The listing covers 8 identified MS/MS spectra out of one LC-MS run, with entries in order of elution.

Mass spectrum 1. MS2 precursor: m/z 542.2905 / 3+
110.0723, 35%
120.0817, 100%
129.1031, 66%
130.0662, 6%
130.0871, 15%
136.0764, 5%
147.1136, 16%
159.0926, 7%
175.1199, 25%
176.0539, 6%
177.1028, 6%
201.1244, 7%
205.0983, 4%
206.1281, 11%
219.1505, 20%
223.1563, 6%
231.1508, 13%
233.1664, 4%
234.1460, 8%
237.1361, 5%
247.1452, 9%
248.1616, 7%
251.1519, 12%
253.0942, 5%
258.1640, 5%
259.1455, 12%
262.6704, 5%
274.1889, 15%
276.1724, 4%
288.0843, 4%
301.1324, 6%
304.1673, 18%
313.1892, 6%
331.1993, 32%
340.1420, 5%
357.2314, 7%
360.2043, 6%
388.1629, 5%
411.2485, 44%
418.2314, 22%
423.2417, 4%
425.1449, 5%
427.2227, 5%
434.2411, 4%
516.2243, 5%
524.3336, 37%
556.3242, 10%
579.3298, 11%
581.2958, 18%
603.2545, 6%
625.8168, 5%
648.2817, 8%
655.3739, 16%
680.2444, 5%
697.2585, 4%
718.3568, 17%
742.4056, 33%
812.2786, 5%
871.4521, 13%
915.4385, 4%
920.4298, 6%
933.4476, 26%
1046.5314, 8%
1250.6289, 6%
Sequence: KFVGFISQHYSPSK
Reliability: 99%
Next best: none
Mods: none
Share of listed intensity explained: 59%
Ions assigned: 147.11 (y1); 234.15 (y2); 331.20 (y3); 418.23 (y4); 581.30 (y5); 718.36 (y6); 933.45 (y8); 1046.53 (y9); 1250.63 (y11); 625.82 (y11²⁺); 276.17 (b2); 579.33 (b5); 129.10 (y1-H2O); 130.09 (y1-NH3); 313.19 (y3-H2O); 915.44 (y8-H2O); 258.16 (b2-H2O); 259.15 (b2-NH3); 357.23 (b3-H2O); 177.10 (int GF-CO); 201.12 (int IS); 205.10 (int GF); 219.15 (int FV-CO); 247.15 (int FV); 301.13 (int HY); 304.17 (int FVG); 388.16 (int HYS); 516.22 (int SQHY); 110.07 (H immonium); 120.08 (F immonium); 136.08 (Y immonium)

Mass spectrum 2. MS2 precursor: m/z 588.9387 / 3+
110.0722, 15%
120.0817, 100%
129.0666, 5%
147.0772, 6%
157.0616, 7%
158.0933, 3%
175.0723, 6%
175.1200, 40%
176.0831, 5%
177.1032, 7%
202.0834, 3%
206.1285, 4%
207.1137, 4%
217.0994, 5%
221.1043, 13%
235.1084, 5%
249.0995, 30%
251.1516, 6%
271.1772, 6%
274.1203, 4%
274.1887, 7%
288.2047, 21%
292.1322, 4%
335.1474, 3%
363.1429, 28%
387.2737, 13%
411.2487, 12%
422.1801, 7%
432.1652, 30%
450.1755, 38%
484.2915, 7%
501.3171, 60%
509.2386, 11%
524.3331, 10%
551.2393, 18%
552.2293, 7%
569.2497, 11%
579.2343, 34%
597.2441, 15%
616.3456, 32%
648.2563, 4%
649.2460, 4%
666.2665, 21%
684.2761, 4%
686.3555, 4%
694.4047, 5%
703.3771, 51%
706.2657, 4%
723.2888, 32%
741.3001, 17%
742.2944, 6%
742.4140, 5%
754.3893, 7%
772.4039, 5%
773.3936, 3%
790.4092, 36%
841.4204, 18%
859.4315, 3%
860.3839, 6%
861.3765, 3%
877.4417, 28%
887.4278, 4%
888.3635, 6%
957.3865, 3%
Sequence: [Gln->pyro-Glu]-QHNSFSGFSSSDNVLR
Reliability: 99%
Next best: none
Mods: cyclisation to pyroglutamate on the N-terminus
Share of listed intensity explained: 82%
Ions assigned: 175.12 (y1); 288.20 (y2); 387.27 (y3); 501.32 (y4); 616.35 (y5); 703.38 (y6); 790.41 (y7); 877.44 (y8); 249.10 (b2); 363.14 (b3); 450.18 (b4); 597.24 (b5); 684.28 (b6); 741.30 (b7); 888.36 (b8); 158.09 (y1-NH3); 271.18 (y2-NH3); 484.29 (y4-NH3); 686.36 (y6-NH3); 772.40 (y7-H2O); 859.43 (y8-H2O); 432.17 (b4-H2O); 579.23 (b5-H2O); 666.27 (b6-H2O); 723.29 (b7-H2O); 957.39 (b9-H2O); 221.10 (a2); 335.15 (a3); 422.18 (a4); 569.25 (a5); 147.08 (int SS-CO); 157.06 (int SS-H2O); 175.07 (int SS); 202.08 (int NS); 207.11 (int SF-CO); 217.10 (int SF-H2O); 235.11 (int SF); 274.12 (int FSG-H2O); 292.13 (int FSG); 110.07 (H immonium); 120.08 (F immonium)

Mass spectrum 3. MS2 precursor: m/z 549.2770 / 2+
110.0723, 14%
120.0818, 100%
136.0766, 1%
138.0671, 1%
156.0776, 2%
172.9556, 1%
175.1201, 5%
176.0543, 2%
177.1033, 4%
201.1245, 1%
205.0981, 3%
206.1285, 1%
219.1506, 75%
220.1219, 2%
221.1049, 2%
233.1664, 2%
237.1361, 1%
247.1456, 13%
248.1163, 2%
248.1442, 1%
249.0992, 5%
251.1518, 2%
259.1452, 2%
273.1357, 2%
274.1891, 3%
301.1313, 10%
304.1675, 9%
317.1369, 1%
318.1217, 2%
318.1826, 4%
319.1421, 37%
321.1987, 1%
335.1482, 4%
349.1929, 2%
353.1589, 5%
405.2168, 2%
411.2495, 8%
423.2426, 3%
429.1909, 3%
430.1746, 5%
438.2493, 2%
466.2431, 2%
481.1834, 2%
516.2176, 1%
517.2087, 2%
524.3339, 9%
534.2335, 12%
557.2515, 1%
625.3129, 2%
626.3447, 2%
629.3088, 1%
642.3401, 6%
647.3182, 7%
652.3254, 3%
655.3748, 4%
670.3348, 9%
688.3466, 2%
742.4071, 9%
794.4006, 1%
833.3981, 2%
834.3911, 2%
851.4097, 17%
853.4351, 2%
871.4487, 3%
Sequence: FVGFISQHY
Reliability: 99%
Next best: none
Mods: none
Share of listed intensity explained: 75%
Ions assigned: 319.14 (y2); 534.23 (y4); 647.32 (y5); 851.41 (y7); 247.15 (b2); 304.17 (b3); 301.13 (y2-H2O); 429.19 (y3-H2O); 430.17 (y3-NH3); 516.22 (y4-H2O); 517.21 (y4-NH3); 629.31 (y5-H2O); 833.40 (y7-H2O); 834.39 (y7-NH3); 219.15 (a2); 177.10 (int GF-CO); 201.12 (int IS); 205.10 (int GF); 318.18 (int GFI); 335.15 (int SQH-H2O); 353.16 (int SQH); 405.22 (int GFIS); 466.24 (int ISQH); 110.07 (H immonium); 120.08 (F immonium); 136.08 (Y immonium)

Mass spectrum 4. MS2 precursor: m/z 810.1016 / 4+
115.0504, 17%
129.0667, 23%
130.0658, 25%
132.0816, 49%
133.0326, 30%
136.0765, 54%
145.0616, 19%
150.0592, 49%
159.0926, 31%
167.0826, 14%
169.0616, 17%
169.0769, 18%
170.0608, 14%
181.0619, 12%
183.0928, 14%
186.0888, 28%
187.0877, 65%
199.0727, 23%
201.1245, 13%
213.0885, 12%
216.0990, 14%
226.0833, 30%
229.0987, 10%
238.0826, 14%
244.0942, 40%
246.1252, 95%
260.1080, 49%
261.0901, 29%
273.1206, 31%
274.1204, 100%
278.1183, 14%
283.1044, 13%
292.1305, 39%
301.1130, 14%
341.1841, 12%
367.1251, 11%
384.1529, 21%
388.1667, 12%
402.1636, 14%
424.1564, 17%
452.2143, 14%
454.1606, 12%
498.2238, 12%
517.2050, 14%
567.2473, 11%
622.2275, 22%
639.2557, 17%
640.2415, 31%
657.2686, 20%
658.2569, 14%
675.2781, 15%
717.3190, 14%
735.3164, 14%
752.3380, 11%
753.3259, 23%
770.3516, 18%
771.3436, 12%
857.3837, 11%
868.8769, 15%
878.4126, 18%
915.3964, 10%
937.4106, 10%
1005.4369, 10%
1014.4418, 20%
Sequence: SWNEGTLSGQSSESGIEEELHHESGQYQM via the M+1 peak
Reliability: 90%
Next best: none
Mods: none
Share of listed intensity explained: 42%
Ions assigned: 150.06 (y1); 278.12 (y2); 937.41 (y16²⁺); 274.12 (b2); 388.17 (b3); 517.21 (b4); 675.28 (b6); 260.11 (y2-H2O); 261.09 (y2-NH3); 424.16 (y3-NH3); 735.32 (y12-H2O²⁺); 657.27 (b6-H2O); 658.26 (b6-NH3); 770.35 (b7-H2O); 857.38 (b8-H2O); 915.40 (b9-NH3); 246.13 (a2); 273.12 (int SGQ); 402.16 (int NEGT); 136.08 (Y immonium); 159.09 (W immonium)

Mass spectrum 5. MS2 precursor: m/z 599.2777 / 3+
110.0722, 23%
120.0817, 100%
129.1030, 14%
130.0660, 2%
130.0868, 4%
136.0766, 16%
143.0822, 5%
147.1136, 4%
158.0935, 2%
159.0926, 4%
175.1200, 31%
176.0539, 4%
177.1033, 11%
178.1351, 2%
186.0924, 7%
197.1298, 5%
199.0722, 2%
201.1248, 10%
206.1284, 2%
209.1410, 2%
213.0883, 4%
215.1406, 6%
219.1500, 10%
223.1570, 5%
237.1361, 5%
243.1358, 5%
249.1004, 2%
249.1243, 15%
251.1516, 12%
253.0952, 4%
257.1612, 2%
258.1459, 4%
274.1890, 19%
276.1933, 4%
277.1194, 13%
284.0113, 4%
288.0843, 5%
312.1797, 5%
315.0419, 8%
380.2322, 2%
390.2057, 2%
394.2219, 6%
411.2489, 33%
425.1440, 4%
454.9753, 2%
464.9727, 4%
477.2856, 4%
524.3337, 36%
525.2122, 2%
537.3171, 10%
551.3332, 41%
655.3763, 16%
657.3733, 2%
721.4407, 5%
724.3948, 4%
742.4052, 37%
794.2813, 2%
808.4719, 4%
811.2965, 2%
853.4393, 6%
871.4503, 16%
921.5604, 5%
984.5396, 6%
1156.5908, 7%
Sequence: N[Deamidated]GTNHDGDIESMLHVR
Reliability: 85%
Next best: NGTN[Deamidated]HDGDIESMLHVR [5%]; NGTNHDGDIESMLHVR via the M+1 peak [5%]
Mods: deamidation on N1
Share of listed intensity explained: 41%
Ions assigned, taking the likeliest candidate: 175.12 (y1); 274.19 (y2); 411.25 (y3); 206.13 (y3²⁺); 524.33 (y4); 655.38 (y5); 742.41 (y6); 871.45 (y7); 984.54 (y8); 1156.59 (y10); 525.21 (b5); 158.09 (y1-NH3); 257.16 (y2-NH3); 394.22 (y3-NH3); 724.39 (y6-H2O); 853.44 (y7-H2O); 794.28 (b8-H2O); 288.08 (int DGD); 425.14 (int HDGD); 110.07 (H immonium)

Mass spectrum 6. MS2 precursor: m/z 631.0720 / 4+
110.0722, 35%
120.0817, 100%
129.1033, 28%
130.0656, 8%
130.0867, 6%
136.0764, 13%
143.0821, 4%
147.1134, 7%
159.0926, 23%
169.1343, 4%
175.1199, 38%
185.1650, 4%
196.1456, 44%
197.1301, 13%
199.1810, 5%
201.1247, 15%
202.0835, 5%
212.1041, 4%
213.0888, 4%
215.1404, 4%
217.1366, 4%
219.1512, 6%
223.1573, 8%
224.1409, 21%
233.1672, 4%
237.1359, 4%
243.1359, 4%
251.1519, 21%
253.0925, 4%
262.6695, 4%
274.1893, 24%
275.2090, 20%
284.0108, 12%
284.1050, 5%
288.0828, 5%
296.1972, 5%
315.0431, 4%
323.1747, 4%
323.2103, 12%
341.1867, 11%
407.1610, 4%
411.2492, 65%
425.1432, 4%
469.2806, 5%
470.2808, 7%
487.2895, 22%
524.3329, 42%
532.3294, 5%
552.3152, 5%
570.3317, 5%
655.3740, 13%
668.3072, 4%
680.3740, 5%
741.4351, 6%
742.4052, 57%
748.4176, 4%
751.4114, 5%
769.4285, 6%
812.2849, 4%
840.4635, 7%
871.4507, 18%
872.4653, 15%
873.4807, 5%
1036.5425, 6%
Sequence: PQRDSSAPGRFHVGSAESMLHVR
Reliability: 90%
Next best: none
Mods: none
Share of listed intensity explained: 50%
Ions assigned: 175.12 (y1); 274.19 (y2); 411.25 (y3); 524.33 (y4); 262.67 (y4²⁺); 655.37 (y5); 742.41 (y6); 871.45 (y7); 223.16 (int LH-CO); 237.14 (int HV); 251.15 (int LH); 110.07 (H immonium); 120.08 (F immonium)

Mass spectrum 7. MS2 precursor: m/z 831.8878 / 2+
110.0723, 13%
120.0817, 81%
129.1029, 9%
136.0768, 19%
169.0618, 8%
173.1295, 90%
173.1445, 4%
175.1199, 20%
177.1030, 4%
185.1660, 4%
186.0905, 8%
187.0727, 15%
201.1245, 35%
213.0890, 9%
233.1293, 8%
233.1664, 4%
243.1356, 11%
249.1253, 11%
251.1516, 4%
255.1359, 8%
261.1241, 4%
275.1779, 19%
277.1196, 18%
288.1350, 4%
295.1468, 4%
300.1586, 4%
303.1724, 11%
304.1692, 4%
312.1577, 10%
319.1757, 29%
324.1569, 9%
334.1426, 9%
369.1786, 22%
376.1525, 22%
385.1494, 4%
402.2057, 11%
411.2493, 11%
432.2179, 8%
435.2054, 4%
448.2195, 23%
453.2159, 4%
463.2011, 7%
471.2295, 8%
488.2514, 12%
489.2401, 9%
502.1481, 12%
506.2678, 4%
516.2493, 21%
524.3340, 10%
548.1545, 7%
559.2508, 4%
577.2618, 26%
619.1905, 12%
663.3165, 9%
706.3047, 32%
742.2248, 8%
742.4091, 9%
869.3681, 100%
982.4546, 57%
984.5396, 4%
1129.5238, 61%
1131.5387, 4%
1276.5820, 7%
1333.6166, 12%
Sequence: SLEGFFIYEEEGSGV
Reliability: 90%
Next best: none
Mods: none
Share of listed intensity explained: 62%
Ions assigned: 577.26 (y6); 706.30 (y7); 869.37 (y8); 982.45 (y9); 1129.52 (y10); 1276.58 (y11); 1333.62 (y12); 201.12 (b2); 559.25 (y6-H2O); 312.16 (b3-H2O); 369.18 (b4-H2O); 516.25 (b5-H2O); 663.32 (b6-H2O); 173.13 (a2); 169.06 (int EG-H2O); 187.07 (int EG); 243.14 (int LE); 295.15 (int FF); 300.16 (int LEG); 334.14 (int EGF); 120.08 (F immonium); 136.08 (Y immonium)

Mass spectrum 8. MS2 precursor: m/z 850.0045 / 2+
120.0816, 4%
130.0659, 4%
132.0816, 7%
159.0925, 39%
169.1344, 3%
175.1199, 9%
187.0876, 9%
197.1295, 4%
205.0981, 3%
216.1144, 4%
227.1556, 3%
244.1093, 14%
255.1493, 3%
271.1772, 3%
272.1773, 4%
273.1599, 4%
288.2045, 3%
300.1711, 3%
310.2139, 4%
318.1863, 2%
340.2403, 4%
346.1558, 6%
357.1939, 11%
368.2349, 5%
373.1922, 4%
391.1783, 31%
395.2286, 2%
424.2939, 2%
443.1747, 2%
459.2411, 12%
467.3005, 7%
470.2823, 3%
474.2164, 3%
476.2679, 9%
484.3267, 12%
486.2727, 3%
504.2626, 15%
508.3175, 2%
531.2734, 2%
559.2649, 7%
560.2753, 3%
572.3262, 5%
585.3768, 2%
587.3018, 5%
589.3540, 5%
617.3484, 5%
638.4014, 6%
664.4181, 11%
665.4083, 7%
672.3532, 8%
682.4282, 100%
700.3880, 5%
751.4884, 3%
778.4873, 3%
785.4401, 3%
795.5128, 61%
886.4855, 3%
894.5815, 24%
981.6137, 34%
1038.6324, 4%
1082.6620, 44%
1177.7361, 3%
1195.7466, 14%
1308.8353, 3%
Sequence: FGWLLTSVLPTPVLR
Reliability: 99%
Next best: none
Mods: none
Share of listed intensity explained: 83%
Ions assigned: 175.12 (y1); 288.20 (y2); 484.33 (y4); 585.38 (y5); 682.43 (y6); 795.51 (y7); 894.58 (y8); 981.61 (y9); 1082.66 (y10); 1195.75 (y11); 1308.84 (y12); 205.10 (b2); 391.18 (b3); 504.26 (b4); 617.35 (b5); 271.18 (y2-NH3); 467.30 (y4-NH3); 664.42 (y6-H2O); 665.41 (y6-NH3); 778.49 (y7-NH3); 1177.74 (y11-H2O); 187.09 (b2-H2O); 700.39 (b6-H2O); 886.49 (b8-H2O); 476.27 (a4); 589.35 (a5); 169.13 (int PV-CO); 197.13 (int PV); 216.11 (int GW-CO); 244.11 (int GW); 272.18 (int WL-CO); 300.17 (int WL); 310.21 (int VLP); 357.19 (int GWL); 395.23 (int PTPV); 470.28 (int GWLL); 508.32 (int PTPVL); 120.08 (F immonium); 159.09 (W immonium)

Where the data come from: In terms of species, the sample is from Homo sapiens. Tandem mass spectra were obtained by HCD.